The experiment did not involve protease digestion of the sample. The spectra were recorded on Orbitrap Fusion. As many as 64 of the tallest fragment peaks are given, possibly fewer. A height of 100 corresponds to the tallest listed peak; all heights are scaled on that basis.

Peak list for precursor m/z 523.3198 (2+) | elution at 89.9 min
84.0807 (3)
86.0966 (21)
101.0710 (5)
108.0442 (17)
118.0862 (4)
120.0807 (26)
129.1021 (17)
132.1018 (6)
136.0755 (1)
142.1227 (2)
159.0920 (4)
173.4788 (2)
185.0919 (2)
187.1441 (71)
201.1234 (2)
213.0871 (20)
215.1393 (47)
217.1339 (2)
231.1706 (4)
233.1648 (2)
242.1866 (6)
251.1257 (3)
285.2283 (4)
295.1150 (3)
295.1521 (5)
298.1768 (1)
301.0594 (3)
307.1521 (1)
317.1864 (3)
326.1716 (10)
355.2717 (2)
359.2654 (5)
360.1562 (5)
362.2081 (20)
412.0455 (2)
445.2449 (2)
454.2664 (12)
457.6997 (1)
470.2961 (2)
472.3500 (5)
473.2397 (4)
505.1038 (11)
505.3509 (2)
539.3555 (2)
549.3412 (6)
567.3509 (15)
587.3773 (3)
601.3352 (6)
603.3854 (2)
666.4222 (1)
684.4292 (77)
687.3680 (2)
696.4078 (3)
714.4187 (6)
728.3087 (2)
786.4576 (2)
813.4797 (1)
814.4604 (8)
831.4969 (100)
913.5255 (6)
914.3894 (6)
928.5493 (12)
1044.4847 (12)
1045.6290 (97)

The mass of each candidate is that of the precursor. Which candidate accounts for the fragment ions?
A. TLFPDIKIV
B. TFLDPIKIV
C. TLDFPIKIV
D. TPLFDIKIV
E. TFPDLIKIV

The answer is A, TLFPDIKIV. b and y ions matched in the spectrum: 11 for A, 8 for B, 8 for C, 7 for D and 6 for E.

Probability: 0.99
Assignments:
* 831.4969 = y7
* 1045.6290 = parent
* 684.4292 = y6
* 187.1441 = a2
* 215.1393 = b2
* 120.0807 = imm. F
* 86.0966 = imm. L/I
* 362.2081 = b3
* 213.0871 = PD internal
* 567.3509 = PDIKI internal
* 928.5493 = b8
* 454.2664 = PDIK internal
* 326.1716 = PDI internal
* 242.1866 = IK internal
* 360.1562 = FPD internal
* 359.2654 = y3
* 472.3500 = y4
* 118.0862 = y1
* 473.2397 = LFPD internal
* 231.1706 = y2
* 84.0807 = imm. K-17
* 587.3773 = y5
* 687.3680 = b6
* 470.2961 = DIKI internal
* 185.0919 = PD-28 internal
* 355.2717 = IKI internal
* 666.4222 = y6-18
* 813.4797 = y7-18